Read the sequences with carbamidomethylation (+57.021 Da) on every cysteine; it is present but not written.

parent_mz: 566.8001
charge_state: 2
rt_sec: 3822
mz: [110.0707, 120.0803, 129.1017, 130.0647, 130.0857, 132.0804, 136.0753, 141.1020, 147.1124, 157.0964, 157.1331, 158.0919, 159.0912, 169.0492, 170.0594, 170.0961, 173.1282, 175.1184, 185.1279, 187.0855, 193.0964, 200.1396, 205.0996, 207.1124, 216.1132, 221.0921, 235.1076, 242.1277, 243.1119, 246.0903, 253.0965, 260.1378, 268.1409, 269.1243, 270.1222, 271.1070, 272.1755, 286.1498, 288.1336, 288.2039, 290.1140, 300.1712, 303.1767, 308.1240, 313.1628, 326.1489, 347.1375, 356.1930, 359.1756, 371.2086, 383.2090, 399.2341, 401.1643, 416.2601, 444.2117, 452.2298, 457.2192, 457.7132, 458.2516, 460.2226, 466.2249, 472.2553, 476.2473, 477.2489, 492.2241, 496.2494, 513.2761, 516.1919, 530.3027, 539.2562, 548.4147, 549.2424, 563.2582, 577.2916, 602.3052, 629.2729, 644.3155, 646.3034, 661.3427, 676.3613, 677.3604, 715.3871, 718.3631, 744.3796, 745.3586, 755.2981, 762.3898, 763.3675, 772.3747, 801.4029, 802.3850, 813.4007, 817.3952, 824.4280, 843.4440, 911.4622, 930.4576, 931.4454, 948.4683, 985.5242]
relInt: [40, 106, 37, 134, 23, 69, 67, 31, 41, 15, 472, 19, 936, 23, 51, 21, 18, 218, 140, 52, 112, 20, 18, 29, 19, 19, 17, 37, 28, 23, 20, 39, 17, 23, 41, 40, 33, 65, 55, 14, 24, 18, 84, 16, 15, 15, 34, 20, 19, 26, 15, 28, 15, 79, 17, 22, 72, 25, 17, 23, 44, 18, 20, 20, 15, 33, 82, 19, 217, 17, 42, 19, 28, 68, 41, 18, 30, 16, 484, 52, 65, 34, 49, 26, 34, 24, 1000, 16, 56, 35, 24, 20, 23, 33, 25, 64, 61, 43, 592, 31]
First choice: ALWTMNLQR (prob. 0.99)
Theoretical neutral mass: 1131.5859 Da
Explained intensity: 69%
Organism: Homo sapiens
Neutral mass: 1131.586 Da
Assignments: 157.1331 a2 | 158.0919 y1-17 | 159.0912 Imm-W | 175.1184 y1 | 185.1279 b2 | 246.0903 int(MN) | 260.1378 int(WT-28) | 270.1222 int(WT-18) | 272.1755 int(LW-28) | 286.1498 y2-17 | 288.1336 int(WT) | 300.1712 int(LW) | 303.1767 y2 | 347.1375 int(TMN) | 356.1930 int(NLQ) | 359.1756 int(MNL) | 371.2086 b3 | 399.2341 y3-17 | 416.2601 y3 | 460.2226 int(TMNL) | 466.2249 y7-17(2+) | 472.2553 b4 | 513.2761 y4-17 | 530.3027 y4 | 644.3155 y5-17 | 661.3427 y5 | 744.3796 y6-18 | 745.3586 y6-17 | 762.3898 y6 | 813.4007 b7-17 | 930.4576 y7-18 | 931.4454 y7-17 | 948.4683 y7

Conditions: The origin of the sample is Homo sapiens. Sample conditions: clinical group: histologically normal; time: adult; material: ovary; extract: basic reversed-phase peptide fractionation; method: basic reversed-phase fractionation, LTQ Orbitrap Elite; fraction: 06. Cleaved with trypsin. Which fragmentation method? HCD.